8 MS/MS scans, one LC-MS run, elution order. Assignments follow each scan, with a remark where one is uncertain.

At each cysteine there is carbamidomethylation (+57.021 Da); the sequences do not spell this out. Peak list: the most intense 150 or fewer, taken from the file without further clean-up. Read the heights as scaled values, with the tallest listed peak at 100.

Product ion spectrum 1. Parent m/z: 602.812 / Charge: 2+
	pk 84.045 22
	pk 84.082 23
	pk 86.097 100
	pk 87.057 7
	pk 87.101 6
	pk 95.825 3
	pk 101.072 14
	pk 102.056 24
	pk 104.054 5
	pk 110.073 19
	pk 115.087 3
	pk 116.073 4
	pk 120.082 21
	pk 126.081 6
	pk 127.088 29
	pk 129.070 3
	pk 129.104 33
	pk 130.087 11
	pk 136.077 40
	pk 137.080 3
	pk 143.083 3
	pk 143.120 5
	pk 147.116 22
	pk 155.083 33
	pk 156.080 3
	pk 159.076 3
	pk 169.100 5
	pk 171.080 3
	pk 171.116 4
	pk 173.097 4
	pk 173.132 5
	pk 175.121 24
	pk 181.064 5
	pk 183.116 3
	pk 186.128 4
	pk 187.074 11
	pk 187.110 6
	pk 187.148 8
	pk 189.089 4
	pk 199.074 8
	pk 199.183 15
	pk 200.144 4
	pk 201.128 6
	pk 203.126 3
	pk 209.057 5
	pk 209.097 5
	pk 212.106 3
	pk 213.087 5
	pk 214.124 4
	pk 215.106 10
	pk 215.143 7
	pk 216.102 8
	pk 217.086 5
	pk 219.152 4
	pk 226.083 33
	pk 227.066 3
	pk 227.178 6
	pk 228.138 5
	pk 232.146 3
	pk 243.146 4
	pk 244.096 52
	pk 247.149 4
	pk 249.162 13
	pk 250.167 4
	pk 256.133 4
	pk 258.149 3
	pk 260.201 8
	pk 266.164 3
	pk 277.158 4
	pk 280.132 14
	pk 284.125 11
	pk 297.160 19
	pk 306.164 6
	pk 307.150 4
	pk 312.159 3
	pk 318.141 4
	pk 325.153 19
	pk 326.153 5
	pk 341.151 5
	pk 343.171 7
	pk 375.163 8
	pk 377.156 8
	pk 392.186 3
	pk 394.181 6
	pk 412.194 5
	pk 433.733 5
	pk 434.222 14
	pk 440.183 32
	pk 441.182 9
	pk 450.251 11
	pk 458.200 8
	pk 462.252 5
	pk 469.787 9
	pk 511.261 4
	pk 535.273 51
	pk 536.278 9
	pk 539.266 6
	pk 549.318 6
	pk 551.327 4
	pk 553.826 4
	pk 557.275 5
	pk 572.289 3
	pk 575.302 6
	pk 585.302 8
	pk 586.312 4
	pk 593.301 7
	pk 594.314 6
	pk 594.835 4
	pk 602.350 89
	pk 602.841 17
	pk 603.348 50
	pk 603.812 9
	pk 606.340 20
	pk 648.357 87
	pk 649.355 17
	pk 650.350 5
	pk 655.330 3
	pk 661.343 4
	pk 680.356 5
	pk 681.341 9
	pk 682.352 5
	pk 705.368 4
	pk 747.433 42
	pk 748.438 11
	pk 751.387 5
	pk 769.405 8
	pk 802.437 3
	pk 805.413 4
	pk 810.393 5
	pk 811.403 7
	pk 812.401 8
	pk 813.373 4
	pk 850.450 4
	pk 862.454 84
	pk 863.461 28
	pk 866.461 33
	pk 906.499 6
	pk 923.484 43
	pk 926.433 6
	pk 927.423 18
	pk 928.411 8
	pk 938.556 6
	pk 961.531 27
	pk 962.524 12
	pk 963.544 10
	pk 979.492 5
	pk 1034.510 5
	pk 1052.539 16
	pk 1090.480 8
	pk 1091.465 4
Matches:
  ENVDVLTQMR (confidence 99%)
Share of listed intensity explained: 42%
Bond coverage: 8 of 9
Protein's organism: Homo sapiens
Precursor neutral mass: 1203.609 Da
Interpreted peaks:
  175.121 y1+
  306.164 y2+
  434.222 y3+
  535.273 y4+
  648.357 y5+
  747.433 y6+
  862.454 y7+
  961.531 y8+
  244.096 b2+
  343.171 b3+
  458.200 b4+
  226.083 b2-H2O+
  227.066 b2-NH3+
  325.153 b3-H2O+
  440.183 b4-H2O+
  102.056 a1+
  216.102 a2+
  187.110 int. VD-CO
  187.148 int. LT-CO
  215.106 int. VD
  215.143 int. LT
  84.045 E-H2O immonium
  86.097 L/I immonium
  87.057 N immonium
  101.072 Q immonium
  104.054 M immonium
  87.101 L/I immonium isotope
  326.153 b3-H2O+ isotope
  536.278 y4+ isotope
  649.355 y5+ isotope
  748.438 y6+ isotope
  863.461 y7+ isotope

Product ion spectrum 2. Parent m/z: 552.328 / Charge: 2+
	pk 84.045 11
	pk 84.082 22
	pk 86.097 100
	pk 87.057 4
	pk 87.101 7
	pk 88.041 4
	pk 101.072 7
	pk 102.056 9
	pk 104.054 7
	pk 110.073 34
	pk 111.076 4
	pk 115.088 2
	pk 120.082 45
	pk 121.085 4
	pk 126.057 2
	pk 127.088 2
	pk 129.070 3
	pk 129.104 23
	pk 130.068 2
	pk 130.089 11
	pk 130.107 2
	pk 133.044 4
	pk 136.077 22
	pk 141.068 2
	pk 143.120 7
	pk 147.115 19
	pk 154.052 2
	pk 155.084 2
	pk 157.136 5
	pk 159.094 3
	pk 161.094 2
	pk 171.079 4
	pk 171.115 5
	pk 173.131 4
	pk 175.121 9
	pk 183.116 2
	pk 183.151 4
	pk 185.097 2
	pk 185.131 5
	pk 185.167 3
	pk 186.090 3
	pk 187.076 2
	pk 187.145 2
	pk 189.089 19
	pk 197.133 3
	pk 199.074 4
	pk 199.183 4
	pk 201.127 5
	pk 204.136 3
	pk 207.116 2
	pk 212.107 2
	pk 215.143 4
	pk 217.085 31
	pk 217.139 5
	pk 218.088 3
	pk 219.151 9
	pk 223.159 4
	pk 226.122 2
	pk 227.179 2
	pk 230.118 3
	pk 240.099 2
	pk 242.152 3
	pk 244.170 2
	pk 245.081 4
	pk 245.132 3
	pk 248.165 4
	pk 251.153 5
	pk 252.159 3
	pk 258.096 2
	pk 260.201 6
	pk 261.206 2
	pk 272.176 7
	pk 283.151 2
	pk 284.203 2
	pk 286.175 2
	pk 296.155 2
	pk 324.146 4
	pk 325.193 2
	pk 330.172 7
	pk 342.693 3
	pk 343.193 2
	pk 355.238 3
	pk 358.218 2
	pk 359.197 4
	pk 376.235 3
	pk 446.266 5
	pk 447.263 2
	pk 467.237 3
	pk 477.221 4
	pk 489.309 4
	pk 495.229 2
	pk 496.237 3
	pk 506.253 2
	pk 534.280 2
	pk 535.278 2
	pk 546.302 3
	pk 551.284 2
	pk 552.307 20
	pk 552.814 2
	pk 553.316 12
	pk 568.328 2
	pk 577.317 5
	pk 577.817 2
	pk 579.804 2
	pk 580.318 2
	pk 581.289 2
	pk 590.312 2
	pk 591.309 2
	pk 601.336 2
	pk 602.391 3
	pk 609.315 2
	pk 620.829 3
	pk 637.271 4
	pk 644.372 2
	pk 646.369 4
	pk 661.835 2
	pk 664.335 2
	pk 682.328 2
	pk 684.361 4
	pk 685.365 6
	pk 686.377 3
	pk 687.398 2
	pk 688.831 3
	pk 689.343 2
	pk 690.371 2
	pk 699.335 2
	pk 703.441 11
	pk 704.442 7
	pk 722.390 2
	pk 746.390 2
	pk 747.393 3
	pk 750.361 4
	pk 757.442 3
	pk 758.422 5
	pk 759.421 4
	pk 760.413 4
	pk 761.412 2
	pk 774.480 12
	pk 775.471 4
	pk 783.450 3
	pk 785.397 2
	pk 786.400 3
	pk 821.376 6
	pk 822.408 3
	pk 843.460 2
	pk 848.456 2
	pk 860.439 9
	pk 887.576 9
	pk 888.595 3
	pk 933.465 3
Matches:
  SELATLIQTK (confidence 99%)
Share of listed intensity explained: 40%
Bond coverage: 7 of 9
Protein's organism: Homo sapiens
Precursor neutral mass: 1102.641 Da
Interpreted peaks:
  147.115 y1+
  248.165 y2+
  489.309 y4+
  602.391 y5+
  703.441 y6+
  774.480 y7+
  887.576 y8+
  217.085 b2+
  330.172 b3+
  129.104 y1-H2O+
  130.089 y1-NH3+
  358.218 y3-H2O+
  359.197 y3-NH3+
  757.442 y7-NH3+
  199.074 b2-H2O+
  189.089 a2+
  355.238 int. LIQ
  84.045 E-H2O immonium
  84.082 K-NH3 immonium
  86.097 L/I immonium
  101.072 Q immonium
  102.056 E immonium
  87.101 L/I immonium isotope
  130.107 y1-H2O+ isotope
  218.088 b2+ isotope
  704.442 y6+ isotope

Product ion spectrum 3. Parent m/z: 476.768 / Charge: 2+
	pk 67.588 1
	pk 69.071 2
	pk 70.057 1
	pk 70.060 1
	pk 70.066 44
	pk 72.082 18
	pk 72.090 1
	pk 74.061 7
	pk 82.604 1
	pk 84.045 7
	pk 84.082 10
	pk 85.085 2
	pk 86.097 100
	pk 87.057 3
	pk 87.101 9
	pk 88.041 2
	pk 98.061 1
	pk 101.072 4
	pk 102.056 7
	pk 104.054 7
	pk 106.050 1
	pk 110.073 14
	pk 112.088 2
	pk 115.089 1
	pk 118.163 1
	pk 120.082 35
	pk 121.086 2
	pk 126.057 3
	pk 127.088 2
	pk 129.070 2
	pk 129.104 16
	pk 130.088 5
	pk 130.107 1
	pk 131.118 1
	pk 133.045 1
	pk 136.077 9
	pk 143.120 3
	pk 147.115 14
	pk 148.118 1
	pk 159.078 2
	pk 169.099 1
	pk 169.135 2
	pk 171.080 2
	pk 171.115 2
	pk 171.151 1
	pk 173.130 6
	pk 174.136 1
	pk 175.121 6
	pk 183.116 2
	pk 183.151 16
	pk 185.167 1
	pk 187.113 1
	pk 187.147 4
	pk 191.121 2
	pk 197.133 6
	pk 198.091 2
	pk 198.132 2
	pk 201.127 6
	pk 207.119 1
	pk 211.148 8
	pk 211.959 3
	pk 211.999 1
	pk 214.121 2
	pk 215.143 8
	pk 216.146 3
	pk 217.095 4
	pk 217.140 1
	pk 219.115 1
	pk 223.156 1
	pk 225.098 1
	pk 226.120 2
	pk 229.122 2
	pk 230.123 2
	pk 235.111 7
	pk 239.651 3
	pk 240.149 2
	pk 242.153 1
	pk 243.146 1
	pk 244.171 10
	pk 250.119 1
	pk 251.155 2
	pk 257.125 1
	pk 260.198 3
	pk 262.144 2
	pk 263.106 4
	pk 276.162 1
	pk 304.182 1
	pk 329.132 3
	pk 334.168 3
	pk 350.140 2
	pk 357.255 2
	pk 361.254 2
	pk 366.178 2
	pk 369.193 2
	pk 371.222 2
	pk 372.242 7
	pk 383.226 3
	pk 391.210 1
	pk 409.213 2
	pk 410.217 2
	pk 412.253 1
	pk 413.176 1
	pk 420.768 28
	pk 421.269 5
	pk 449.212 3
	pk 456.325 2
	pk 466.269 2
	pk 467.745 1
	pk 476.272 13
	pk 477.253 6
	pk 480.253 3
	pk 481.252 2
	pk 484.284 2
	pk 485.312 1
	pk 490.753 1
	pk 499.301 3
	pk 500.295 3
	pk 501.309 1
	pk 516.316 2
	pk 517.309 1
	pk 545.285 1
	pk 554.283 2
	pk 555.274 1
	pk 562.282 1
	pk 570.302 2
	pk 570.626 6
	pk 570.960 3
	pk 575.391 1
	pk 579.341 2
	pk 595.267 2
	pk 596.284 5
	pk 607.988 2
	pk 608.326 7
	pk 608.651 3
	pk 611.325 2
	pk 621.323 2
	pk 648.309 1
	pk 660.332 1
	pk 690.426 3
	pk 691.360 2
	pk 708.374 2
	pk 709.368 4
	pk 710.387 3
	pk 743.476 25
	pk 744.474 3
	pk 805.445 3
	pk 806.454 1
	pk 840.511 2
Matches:
  FDAYVLPK (confidence 75%)
Precursor neutral mass: 951.521 Da
Interpreted peaks:
  147.115 y1+
  244.171 y2+
  357.255 y3+
  456.325 y4+
  690.426 y6+
  263.106 b2+
  596.284 b5+
  709.368 b6+
  129.104 y1-H2O+
  130.088 y1-NH3+
  691.360 b6-H2O+
  235.111 a2+
  183.151 int. LP-CO
  211.148 int. LP
  350.140 int. DAY
  449.212 int. DAYV
  70.066 P immonium
  72.082 V immonium
  84.082 K-NH3 immonium
  86.097 L/I immonium
  88.041 D immonium
  120.082 F immonium
  136.077 Y immonium
  85.085 K-NH3 immonium isotope
  87.101 L/I immonium isotope
  121.086 F immonium isotope
  130.107 y1-H2O+ isotope
  148.118 y1+ isotope

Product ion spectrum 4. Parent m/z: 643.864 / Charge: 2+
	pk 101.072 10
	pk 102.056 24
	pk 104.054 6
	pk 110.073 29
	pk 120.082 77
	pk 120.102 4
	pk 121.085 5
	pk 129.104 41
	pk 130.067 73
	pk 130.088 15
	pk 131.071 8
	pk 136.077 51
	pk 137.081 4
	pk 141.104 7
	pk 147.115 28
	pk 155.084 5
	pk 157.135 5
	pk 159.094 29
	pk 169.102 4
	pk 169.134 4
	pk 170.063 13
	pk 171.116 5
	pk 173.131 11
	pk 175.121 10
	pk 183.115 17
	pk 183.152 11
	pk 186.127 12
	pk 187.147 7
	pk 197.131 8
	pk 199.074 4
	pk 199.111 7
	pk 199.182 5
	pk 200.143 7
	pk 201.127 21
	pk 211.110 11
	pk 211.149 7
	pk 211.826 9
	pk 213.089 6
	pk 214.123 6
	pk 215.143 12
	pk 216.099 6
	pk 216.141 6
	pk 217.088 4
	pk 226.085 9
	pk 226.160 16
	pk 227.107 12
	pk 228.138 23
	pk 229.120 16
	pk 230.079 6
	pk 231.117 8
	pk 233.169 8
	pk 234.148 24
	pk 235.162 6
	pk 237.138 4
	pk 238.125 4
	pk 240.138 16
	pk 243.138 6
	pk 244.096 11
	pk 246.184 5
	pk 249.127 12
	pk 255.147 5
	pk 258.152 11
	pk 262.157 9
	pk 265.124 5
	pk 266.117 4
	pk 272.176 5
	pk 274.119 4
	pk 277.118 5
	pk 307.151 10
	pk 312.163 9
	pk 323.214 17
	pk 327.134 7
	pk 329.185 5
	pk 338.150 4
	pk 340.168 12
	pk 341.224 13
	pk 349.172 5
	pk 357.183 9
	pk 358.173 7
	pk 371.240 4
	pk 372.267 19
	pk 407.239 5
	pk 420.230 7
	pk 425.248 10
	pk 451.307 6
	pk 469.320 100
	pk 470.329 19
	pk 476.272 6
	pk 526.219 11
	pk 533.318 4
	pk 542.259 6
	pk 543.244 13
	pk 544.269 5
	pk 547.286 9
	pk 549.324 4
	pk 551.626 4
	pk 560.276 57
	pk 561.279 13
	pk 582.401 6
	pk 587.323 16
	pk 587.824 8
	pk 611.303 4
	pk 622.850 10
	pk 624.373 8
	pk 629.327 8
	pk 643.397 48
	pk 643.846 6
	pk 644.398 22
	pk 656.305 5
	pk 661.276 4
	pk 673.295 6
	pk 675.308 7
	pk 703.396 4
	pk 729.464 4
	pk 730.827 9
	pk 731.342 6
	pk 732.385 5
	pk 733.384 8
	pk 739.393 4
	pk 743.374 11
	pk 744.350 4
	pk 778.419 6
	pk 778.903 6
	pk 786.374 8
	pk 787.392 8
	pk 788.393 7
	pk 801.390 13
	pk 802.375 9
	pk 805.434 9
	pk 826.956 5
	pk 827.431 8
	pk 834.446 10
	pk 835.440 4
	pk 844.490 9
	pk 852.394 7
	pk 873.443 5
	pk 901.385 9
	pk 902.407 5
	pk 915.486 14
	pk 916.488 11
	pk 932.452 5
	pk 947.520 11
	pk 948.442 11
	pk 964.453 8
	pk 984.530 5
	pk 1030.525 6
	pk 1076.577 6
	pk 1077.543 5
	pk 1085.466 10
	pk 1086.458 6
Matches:
  LPEIMNITEVK (confidence 90%)
Share of listed intensity explained: 12%
Bond coverage: 8 of 10
Protein's organism: Homo sapiens
Precursor neutral mass: 1285.713 Da
Interpreted peaks:
  147.115 y1+
  246.184 y2+
  476.272 y4+
  703.396 y6+
  834.446 y7+
  947.520 y8+
  1076.577 y9+
  587.323 y10++
  211.149 b2+
  129.104 y1-H2O+
  130.088 y1-NH3+
  183.152 a2+
  102.056 E immonium
  104.054 M immonium
  587.824 y10++ isotope

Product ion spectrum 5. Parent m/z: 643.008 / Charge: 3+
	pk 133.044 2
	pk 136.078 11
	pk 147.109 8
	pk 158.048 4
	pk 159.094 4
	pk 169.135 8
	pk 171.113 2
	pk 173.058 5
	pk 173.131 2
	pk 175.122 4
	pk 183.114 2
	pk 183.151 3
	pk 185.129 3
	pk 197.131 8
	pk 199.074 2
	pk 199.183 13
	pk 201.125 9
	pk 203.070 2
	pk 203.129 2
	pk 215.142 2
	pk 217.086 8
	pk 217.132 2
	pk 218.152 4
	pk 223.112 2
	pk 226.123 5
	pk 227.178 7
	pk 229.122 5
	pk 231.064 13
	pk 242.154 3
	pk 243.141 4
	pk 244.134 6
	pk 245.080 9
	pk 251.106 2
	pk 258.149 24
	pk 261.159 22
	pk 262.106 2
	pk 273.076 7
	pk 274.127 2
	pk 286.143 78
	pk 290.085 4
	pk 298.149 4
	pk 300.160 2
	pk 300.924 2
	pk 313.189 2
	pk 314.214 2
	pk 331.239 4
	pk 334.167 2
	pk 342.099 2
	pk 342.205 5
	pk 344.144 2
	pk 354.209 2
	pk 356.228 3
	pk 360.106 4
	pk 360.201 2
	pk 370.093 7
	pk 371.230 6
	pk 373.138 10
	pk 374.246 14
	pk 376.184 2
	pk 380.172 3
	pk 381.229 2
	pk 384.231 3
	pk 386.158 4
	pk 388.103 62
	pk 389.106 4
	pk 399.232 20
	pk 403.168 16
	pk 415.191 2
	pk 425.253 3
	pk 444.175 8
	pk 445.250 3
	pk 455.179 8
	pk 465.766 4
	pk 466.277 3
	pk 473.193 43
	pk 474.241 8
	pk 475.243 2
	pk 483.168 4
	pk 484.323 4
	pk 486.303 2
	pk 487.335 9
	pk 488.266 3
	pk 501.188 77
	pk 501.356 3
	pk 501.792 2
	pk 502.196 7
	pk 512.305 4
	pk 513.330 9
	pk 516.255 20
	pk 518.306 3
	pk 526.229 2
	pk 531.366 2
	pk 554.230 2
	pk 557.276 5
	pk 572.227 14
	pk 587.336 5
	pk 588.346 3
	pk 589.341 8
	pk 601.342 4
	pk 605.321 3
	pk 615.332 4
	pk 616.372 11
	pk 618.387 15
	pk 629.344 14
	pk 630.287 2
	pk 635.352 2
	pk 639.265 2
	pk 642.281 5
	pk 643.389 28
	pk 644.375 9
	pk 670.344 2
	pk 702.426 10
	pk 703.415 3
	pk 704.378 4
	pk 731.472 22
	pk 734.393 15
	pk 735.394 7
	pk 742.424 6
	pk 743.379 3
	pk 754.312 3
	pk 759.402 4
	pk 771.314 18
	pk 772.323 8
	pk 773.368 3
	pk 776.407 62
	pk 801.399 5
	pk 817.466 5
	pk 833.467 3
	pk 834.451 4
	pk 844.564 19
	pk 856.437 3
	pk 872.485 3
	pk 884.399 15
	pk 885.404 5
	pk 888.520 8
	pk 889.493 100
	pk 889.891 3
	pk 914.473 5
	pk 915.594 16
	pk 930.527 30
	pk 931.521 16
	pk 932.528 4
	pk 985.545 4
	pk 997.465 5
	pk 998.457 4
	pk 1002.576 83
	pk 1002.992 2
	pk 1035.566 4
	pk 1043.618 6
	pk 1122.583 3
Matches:
  DHFNQEILPVFLNANR (confidence 70%)
Precursor neutral mass: 1926.002 Da
Interpreted peaks:
  175.122 y1+
  360.201 y3+
  474.241 y4+
  587.336 y5+
  734.393 y6+
  833.467 y7+
  930.527 y8+
  465.766 y8++
  1043.618 y9+
  771.314 b6+
  386.158 b6++
  884.399 b7+
  997.465 b8+
  475.243 y4+ isotope
  735.394 y6+ isotope
  772.323 b6+ isotope
  885.404 b7+ isotope

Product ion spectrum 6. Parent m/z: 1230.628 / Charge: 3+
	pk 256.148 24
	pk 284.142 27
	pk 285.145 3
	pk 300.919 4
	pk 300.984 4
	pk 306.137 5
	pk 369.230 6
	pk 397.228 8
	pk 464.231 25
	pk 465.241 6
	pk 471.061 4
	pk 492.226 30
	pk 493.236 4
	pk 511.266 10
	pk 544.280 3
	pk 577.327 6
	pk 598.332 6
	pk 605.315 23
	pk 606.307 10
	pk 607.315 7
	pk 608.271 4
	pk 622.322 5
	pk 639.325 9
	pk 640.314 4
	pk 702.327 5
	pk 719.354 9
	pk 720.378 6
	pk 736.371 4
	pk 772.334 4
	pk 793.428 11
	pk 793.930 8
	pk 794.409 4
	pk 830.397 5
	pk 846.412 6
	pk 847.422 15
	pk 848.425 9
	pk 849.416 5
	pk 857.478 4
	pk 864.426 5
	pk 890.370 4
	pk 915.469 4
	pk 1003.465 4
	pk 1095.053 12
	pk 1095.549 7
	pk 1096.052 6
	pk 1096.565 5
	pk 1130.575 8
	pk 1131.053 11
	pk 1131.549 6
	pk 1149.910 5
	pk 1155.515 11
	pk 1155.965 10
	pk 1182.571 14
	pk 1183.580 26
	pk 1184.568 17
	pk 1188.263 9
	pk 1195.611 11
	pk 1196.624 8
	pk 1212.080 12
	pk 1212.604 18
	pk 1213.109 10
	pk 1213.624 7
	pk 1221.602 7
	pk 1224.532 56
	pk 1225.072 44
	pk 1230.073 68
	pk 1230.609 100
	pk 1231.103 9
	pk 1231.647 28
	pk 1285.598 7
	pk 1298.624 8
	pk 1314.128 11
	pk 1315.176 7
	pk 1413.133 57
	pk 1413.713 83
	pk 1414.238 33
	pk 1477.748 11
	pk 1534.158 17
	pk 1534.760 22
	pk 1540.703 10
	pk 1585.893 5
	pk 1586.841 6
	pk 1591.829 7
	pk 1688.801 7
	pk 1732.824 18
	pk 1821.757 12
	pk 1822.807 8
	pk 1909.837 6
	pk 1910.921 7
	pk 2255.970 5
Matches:
  QPPWLNQPTGFYASSSVQDFSRPPPQLVSTSNR selected as M+1 (confidence 30%)
Precursor neutral mass: 3688.862 Da (M+1 peak)
Interpreted peaks:
  1195.611 y11+
  598.332 y11++
  793.428 y14++
  1095.053 y20++
  1130.575 y21++
  1212.080 y22++
  1314.128 y24++
  622.322 b5+
  736.371 b6+
  864.426 b7+
  1910.921 y17-NH3+
  306.137 b3-NH3+
  492.226 b4-NH3+
  605.315 b5-NH3+
  719.354 b6-NH3+
  846.412 b7-H2O+
  847.422 b7-NH3+
  793.930 y14++ isotope
  848.425 b7-NH3+ isotope
  1095.549 y20++ isotope
  1096.052 y20++ 2nd isotope
  1196.624 y11+ isotope

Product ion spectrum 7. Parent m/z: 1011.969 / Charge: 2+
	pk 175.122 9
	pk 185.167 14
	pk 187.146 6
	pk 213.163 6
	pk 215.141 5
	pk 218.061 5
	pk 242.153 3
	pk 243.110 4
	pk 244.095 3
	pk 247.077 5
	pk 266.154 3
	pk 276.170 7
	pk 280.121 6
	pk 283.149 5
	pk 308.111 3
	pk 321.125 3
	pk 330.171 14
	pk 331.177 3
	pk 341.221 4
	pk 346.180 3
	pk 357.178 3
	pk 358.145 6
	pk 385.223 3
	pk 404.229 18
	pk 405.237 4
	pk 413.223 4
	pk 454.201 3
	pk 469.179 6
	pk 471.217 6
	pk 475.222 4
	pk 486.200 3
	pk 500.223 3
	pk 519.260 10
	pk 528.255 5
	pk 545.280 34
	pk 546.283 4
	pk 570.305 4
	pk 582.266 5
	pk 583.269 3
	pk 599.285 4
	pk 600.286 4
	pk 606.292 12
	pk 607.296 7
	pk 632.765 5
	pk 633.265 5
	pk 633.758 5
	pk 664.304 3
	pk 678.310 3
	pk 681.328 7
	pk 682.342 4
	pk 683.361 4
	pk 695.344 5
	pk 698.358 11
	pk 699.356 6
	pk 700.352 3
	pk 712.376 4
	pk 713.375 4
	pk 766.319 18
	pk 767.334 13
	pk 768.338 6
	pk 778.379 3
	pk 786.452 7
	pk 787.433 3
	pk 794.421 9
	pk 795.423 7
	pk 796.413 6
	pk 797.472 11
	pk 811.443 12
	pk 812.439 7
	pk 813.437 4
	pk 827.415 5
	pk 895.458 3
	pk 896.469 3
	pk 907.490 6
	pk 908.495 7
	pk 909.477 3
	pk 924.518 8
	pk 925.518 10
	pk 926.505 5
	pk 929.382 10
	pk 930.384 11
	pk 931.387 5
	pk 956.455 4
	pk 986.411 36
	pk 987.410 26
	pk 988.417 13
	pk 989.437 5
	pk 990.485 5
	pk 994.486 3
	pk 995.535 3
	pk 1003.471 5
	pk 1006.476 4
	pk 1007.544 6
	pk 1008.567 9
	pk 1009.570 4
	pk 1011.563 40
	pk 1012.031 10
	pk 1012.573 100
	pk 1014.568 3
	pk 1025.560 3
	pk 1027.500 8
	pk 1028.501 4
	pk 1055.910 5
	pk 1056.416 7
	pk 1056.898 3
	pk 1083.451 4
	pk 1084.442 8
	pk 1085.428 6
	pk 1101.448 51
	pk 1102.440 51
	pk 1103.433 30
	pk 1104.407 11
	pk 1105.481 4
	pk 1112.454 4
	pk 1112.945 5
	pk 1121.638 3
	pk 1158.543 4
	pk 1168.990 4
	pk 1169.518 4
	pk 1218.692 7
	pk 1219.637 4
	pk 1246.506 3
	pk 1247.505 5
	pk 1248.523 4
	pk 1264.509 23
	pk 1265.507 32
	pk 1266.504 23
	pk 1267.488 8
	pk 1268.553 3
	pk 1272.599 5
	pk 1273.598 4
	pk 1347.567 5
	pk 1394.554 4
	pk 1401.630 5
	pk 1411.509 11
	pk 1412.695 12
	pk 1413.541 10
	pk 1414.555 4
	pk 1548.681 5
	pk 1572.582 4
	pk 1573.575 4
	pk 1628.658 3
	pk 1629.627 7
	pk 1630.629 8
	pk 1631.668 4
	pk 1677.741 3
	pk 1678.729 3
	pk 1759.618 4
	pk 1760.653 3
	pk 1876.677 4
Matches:
  TPFEFENMAESTGMYLR (confidence 85%)
Share of listed intensity explained: 10%
Bond coverage: 9 of 16
Protein's organism: Homo sapiens
Precursor neutral mass: 2021.923 Da
Interpreted peaks:
  175.122 y1+
  827.415 y7+
  956.455 y8+
  1027.500 y9+
  1158.543 y10+
  1272.599 y11+
  1401.630 y12+
  1548.681 y13+
  1677.741 y14+
  346.180 b3+
  475.222 b4+
  1265.507 b11-H2O+
  1028.501 y9+ isotope
  1266.504 b11-H2O+ isotope
  1273.598 y11+ isotope

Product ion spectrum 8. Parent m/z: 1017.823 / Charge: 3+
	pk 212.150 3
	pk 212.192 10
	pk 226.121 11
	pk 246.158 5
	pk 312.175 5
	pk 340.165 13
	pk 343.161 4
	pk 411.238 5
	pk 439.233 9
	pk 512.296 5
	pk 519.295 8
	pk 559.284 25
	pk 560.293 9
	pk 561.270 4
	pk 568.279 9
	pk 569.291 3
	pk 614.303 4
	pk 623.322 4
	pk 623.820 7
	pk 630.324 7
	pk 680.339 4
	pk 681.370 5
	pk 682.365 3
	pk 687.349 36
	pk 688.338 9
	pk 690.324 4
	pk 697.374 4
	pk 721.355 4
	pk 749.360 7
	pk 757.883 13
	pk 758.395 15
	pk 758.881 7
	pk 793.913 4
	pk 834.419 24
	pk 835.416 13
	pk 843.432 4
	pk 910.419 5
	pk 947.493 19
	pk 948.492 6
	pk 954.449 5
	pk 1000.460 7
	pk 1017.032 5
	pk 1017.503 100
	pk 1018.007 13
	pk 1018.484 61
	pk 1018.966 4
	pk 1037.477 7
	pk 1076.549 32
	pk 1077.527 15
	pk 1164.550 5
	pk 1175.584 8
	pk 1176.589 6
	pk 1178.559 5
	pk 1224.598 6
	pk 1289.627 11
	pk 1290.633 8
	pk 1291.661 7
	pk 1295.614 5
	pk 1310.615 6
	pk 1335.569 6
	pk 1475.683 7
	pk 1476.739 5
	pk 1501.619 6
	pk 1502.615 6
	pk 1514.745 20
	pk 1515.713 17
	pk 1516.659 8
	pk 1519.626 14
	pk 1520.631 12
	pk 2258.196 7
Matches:
  GCGVGQM[Oxidation]DWTQDLAPQNVELFGAPSEAR selected as M+2 (confidence 85%)
Share of listed intensity explained: 35%
Bond coverage: 10 of 27
Protein's organism: Homo sapiens
Precursor neutral mass: 3050.447 Da (M+2 peak)
Interpreted peaks:
  246.158 y2+
  559.284 y5+
  630.324 y6+
  687.349 y7+
  834.419 y8+
  947.493 y9+
  1076.549 y10+
  1175.584 y11+
  1289.627 y12+
  1514.745 y14+
  757.883 y14++
  749.360 y14-NH3++
  226.121 int. PQ
  343.161 int. NVE
  439.233 int. PQNV
  835.416 y8+ isotope
  948.492 y9+ isotope
  1176.589 y11+ isotope
  1290.633 y12+ isotope

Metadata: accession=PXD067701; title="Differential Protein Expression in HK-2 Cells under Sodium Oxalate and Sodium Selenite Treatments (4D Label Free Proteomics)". The sample comes from Homo sapiens. Conditions of this sample: strain: HK-2; material: cells. Digestion of the proteins employed trypsin. The fragmentation method was HCD, and the measurements were made on Q Exactive.